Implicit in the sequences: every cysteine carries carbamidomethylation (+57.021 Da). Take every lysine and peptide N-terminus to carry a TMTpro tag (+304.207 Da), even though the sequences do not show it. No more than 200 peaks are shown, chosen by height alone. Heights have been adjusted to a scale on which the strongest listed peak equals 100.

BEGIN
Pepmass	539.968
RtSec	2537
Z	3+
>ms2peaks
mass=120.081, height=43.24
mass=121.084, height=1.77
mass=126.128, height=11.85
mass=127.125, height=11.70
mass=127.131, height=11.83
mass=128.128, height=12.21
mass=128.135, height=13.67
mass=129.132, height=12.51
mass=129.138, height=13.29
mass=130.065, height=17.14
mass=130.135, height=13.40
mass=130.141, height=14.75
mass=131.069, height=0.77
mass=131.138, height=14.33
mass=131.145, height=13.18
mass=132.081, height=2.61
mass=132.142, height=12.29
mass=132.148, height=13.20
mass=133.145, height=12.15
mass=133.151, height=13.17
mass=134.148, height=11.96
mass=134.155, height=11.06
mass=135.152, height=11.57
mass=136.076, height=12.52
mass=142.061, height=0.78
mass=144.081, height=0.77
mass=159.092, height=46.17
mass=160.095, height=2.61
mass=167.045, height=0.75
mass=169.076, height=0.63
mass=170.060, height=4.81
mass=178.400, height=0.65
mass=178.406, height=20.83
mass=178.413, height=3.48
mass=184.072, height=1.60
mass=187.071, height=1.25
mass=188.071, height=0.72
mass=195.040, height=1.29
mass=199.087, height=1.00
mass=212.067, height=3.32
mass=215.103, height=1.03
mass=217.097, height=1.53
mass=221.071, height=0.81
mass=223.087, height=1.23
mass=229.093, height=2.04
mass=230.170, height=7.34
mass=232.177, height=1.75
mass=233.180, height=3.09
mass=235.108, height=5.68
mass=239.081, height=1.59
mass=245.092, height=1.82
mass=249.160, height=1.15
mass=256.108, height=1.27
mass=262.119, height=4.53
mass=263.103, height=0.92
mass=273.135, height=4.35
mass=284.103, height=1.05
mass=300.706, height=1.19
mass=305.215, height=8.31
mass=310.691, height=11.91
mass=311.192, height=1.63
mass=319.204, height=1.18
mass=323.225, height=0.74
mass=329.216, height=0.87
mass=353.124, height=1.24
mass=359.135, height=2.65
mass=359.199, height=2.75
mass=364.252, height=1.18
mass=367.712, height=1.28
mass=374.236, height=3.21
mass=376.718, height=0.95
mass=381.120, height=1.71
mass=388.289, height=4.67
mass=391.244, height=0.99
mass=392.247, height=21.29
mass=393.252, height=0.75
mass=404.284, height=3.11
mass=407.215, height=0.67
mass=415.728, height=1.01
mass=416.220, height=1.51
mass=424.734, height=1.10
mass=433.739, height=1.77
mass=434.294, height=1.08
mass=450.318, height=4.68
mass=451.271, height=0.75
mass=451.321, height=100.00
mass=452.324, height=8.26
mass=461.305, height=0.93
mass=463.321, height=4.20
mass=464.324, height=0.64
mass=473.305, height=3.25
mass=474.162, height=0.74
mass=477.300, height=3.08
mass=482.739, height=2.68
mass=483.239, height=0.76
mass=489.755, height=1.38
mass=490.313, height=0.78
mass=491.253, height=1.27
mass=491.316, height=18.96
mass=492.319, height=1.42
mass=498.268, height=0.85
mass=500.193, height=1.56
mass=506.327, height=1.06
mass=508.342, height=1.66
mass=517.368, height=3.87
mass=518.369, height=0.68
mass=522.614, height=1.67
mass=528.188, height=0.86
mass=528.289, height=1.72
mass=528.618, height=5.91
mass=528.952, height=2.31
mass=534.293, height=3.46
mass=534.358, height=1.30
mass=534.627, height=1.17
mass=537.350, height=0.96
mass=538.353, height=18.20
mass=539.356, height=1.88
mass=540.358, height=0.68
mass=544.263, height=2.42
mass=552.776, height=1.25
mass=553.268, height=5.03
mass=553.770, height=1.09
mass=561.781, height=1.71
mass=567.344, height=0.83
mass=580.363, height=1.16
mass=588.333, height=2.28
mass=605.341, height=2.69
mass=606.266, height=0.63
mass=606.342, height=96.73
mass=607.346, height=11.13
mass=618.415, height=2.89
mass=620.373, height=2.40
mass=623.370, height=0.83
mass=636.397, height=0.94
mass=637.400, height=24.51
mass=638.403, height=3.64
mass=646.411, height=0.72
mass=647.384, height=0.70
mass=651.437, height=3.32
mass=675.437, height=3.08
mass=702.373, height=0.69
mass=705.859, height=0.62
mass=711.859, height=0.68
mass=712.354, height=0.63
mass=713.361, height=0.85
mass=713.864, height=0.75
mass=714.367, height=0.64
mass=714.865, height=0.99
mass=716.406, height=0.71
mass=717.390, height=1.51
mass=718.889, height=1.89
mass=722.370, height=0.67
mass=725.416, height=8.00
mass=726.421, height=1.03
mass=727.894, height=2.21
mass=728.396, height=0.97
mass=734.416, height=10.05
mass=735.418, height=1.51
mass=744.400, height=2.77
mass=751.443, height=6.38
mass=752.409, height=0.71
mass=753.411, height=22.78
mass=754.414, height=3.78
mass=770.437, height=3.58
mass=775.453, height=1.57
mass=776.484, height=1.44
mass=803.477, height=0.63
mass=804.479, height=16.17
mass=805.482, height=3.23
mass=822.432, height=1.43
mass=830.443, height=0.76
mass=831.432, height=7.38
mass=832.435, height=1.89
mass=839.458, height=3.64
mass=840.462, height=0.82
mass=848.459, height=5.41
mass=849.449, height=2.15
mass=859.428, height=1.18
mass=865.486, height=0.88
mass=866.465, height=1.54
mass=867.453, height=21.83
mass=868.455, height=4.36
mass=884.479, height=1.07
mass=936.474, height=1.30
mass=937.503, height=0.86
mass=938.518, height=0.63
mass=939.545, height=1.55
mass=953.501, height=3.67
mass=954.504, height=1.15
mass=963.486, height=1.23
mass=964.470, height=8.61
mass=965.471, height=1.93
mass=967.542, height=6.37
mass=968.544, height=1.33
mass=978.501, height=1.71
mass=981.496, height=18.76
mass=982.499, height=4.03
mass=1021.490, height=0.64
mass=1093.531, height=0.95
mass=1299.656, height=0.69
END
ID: SVDFNNWK
How sure: 0.99
PTMs: only the fixed ones; Elemental formula: C62[13C]14H114N14[15N]4O20; Calculated mass: 1616.8808 Da; Share of listed intensity explained: 73%; Bond coverage: 7 of 7; Stretches of unproven order: none
Fragment ions: [(120.081, "imm F"), (121.084, "imm F M+1"), (126.128, "reporter"), (127.125, "reporter"), (127.131, "reporter"), (128.128, "reporter"), (128.135, "reporter"), (129.132, "reporter"), (129.138, "reporter"), (130.135, "reporter"), (130.141, "reporter"), (131.138, "reporter"), (131.145, "reporter"), (132.142, "reporter"), (132.148, "reporter"), (133.145, "reporter"), (133.151, "reporter"), (134.148, "reporter"), (134.155, "reporter"), (135.152, "reporter"), (159.092, "imm W"), (160.095, "imm W M+1"), (215.103, "internal-VD"), (229.093, "internal-NN"), (235.108, "internal-DF-CO"), (262.119, "internal-FN"), (263.103, "internal-DF"), (305.215, "intact tag"), (310.691, "y2-NH3^2"), (311.192, "y2-NH3^2 M+1"), (319.204, "y2^2"), (364.252, "a1"), (367.712, "y3-NH3^2"), (392.247, "b1"), (393.252, "b1 M+1"), (424.734, "y4-NH3^2"), (434.294, "y1-NH3"), (451.321, "y1"), (452.324, "y1 M+1"), (463.321, "a2"), (464.324, "a2 M+1"), (473.305, "b2-H2O"), (491.316, "b2"), (492.319, "b2 M+1"), (498.268, "y5-NH3^2"), (534.293, "precursor-NH3^3"), (534.627, "precursor-NH3^3 M+1"), (588.333, "b3-H2O"), (606.342, "b3"), (607.346, "b3 M+1"), (620.373, "y2-NH3"), (637.400, "y2"), (638.403, "y2 M+1"), (725.416, "a4"), (726.421, "a4 M+1"), (734.416, "y3-NH3"), (735.418, "y3-NH3 M+1"), (751.443, "y3"), (753.411, "b4"), (754.414, "b4 M+1"), (839.458, "a5"), (840.462, "a5 M+1"), (848.459, "y4-NH3"), (849.449, "b5-H2O"), (865.486, "y4"), (867.453, "b5"), (868.455, "b5 M+1"), (953.501, "a6"), (954.504, "a6 M+1"), (963.486, "b6-H2O"), (964.470, "b6-NH3"), (965.471, "b6-NH3 M+1"), (981.496, "b6"), (982.499, "b6 M+1")]

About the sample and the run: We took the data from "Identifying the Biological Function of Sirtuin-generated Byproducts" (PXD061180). Sample source (organism): Homo sapiens. Sample conditions: strain: HCT116; material: cell lysate; extract: soluble fraction after 48-58 °C heat gradient; multiplexed treatments: water control, O-acetyl-ADP-ribose, ADP-ribose, nicotinamide, NAD, AMP (1 mM each). Digestion: trypsin. Acquired on Orbitrap Fusion Lumos with HCD.